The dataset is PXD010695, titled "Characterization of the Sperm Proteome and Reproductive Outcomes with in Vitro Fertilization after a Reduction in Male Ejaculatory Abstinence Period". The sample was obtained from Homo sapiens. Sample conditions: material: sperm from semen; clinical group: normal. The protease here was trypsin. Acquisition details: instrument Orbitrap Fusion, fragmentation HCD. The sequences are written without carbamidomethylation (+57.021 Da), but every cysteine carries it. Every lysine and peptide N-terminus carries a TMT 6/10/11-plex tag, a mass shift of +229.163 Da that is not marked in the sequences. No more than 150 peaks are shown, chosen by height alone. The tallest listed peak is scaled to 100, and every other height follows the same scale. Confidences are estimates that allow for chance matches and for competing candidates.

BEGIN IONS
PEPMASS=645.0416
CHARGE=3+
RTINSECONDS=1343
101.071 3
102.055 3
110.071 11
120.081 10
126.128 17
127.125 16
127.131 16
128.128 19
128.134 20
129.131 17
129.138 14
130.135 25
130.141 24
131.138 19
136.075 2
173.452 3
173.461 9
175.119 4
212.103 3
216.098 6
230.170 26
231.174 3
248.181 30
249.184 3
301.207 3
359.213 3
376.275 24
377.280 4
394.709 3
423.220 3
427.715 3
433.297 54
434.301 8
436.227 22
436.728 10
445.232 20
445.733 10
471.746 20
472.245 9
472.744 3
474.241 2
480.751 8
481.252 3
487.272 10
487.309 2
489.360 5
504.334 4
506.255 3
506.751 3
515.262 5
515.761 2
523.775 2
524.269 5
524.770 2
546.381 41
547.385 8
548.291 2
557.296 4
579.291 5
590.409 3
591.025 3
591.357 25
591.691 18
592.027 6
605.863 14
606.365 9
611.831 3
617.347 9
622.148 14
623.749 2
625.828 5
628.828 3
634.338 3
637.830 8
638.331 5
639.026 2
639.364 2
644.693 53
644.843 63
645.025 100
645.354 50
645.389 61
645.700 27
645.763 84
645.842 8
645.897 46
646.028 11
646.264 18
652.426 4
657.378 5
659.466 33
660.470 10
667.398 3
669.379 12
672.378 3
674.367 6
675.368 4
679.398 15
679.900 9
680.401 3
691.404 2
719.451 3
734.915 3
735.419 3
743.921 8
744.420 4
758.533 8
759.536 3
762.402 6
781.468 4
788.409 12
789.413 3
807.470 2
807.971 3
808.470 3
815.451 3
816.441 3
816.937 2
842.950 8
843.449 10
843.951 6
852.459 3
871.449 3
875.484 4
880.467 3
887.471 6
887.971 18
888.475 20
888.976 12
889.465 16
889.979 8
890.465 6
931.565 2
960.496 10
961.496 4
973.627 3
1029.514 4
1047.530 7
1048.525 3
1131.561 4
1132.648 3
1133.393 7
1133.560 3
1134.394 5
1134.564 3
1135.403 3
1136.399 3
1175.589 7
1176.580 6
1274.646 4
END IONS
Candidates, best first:
1. ATSQGNTASQVILGK (0.99)
Mods: only the fixed ones
Calculated mass: 1932.1046 Da
Error: -0.8 ppm
Matched intensity: 31%
Bond coverage: 12 of 14
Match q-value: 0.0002
Source protein: Androglobin (ADGB, Q8N7X0)
Position in protein: 566-580
Organism: Homo sapiens
Order not fixed by the main ion series: T2-Q4
Annotation:
433.297	y2
546.381	y3
659.466	y4
230.170	whole tag
130.135	reporter ion
130.141	reporter ion
376.275	y1
128.134	reporter ion
131.138	reporter ion
128.128	reporter ion
129.131	reporter ion
126.128	reporter ion
889.465	b7
127.131	reporter ion
127.125	reporter ion
129.138	reporter ion
788.409	b6
960.496	b8
660.470	y4 isotope
617.347	b4
758.533	y5
547.385	y3 isotope
434.301	y2 isotope
1175.589	b10
1047.530	b9
674.367	b5
890.465	b7 isotope
675.368	b5 isotope
961.496	b8 isotope
377.280	y1 isotope
1274.646	b11
1029.514	b9-H2O
789.413	b6 isotope
973.627	y7
759.536	y5 isotope
101.071	Imm-Q
1048.525	b9 isotope
301.207	b1
871.449	b7-H2O
231.174	whole tag isotope